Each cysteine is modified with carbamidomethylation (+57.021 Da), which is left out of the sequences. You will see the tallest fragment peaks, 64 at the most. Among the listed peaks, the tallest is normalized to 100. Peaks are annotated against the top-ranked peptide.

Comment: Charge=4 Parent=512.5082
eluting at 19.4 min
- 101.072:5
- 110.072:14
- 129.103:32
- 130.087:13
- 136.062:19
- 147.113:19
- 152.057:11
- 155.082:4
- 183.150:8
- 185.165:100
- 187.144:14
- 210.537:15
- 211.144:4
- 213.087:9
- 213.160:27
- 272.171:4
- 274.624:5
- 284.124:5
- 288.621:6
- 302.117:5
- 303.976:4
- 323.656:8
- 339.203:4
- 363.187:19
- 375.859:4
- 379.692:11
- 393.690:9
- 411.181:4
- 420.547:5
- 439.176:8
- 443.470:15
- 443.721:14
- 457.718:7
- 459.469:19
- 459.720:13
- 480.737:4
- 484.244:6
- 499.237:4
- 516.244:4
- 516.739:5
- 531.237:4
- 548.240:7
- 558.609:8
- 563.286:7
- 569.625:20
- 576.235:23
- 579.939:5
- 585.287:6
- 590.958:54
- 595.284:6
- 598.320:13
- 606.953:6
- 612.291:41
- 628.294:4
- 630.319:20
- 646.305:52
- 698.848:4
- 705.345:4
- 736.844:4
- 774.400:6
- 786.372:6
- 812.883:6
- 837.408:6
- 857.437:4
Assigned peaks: y1 +K (147.113) | y3 +SE (363.187) | y6 +PAD (646.305) | y6 2+ (323.656) | y7 +K (774.400) | y11 2+ (630.319) | y11 3+ (420.547) | y12 2+ +H (698.848) | y15 3+ +GM[Oxidation]H (579.939) | y16 3+ +P (612.291) | y16 4+ (459.469) | b2 +VL (213.160) | y1-H2O (129.103) | y1-NH3 (130.087) | y5-H2O (531.237) | y6-H2O (628.294) | y8-CH4SO (857.437) | y9-H2O 2+ (516.244) | y9-NH3 2+ (516.739) | y11-CH4SO 2+ (598.320) | a2 (185.165) | PG internal (155.082) | LP-CO internal (183.150) | LP internal (211.144) | PAD internal (284.124) | PGM[Oxidation] internal (302.117) | PIQ internal (339.203) | PGM[Oxidation]H internal (439.176) | PGM[Oxidation]HH internal (576.235) | immonium Q (101.072) | immonium H (110.072) | y16 4+ 13C (459.720)
Top candidate: VLPGM[Oxidation]HHPIQM[Oxidation]KPADSEK
Est. probability: 0.90
Modified residues: oxidation on M5 and oxidation on M11
Theoretical neutral mass: 2046.0027 Da
Error: +0.5 ppm
Share of listed intensity explained: 62%
Bonds covered: 8 of 17

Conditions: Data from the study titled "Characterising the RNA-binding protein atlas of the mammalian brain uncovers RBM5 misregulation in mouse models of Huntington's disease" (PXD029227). The sample was obtained from Mus musculus. The sample: material: brain hemisphere dissociated cells; genotype: wild type (R6/2 littermate); treatment: UV cross-linked (254 nm); extract: oligo(dT) pull-down of RNA-bound peptides; method: Q Exactive HF, C18 nanoLC, DDA. Digestion was done with trypsin. Peptide fragmentation: HCD.